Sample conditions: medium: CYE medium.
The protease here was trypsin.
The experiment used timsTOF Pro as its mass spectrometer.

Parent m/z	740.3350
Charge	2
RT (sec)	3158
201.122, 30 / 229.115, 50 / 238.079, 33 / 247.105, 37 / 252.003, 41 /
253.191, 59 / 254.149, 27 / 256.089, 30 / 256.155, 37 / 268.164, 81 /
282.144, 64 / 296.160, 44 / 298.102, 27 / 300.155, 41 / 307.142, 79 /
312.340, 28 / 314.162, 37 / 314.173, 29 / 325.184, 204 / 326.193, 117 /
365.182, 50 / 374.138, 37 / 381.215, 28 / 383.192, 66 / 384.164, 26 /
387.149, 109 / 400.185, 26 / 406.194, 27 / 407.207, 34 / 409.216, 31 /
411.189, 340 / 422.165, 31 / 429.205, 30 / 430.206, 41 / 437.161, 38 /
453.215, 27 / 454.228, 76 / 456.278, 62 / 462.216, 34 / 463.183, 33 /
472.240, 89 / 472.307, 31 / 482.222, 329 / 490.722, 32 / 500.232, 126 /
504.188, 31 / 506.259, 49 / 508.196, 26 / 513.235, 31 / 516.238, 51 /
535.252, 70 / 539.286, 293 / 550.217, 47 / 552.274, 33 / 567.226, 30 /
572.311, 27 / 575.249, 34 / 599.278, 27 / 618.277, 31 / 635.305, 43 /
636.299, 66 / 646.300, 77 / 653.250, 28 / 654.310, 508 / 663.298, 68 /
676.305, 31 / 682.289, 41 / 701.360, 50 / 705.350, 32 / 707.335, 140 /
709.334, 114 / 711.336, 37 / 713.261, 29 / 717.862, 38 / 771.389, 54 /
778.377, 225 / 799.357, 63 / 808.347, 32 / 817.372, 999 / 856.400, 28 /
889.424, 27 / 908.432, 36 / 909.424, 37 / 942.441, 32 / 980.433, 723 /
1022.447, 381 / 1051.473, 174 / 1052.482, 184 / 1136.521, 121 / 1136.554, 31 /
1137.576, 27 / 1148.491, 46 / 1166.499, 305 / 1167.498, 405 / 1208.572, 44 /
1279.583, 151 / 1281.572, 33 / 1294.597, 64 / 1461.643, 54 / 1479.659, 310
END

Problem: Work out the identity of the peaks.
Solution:
381.215 → y(3)
539.286 → y(5)
654.310 → y(6)
817.372 → y(7)
980.433 → y(8)
490.722 → y(8)^2+
1051.473 → y(9)
1166.499 → y(10)
1279.583 → y(11)
314.173 → b(3)
500.232 → b(5)
663.298 → b(6)
636.299 → y(6)-H2O
799.357 → y(7)-H2O
400.185 → y(7)-H2O^2+
1148.491 → y(10)-H2O
296.160 → b(3)-H2O
411.189 → b(4)-H2O
482.222 → b(5)-H2O
808.347 → b(7)-H2O
472.240 → a(5)
635.305 → a(6)
1479.659 → precursor
300.155 → int AID
1052.482 → y(9) iso1
1167.498 → y(10) iso1

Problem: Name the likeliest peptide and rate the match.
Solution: EAIDAYYDGTFSK
P(correct): 99%
Another precursor seems to contribute: ALSAIDEAATEVC(+57.02)K, 2+, precursor 739.36. Ions: y(2) 307.142, y(4) 535.252, y(6) 707.335, b(8) 771.389, y(7) 778.377, y(9) 1022.447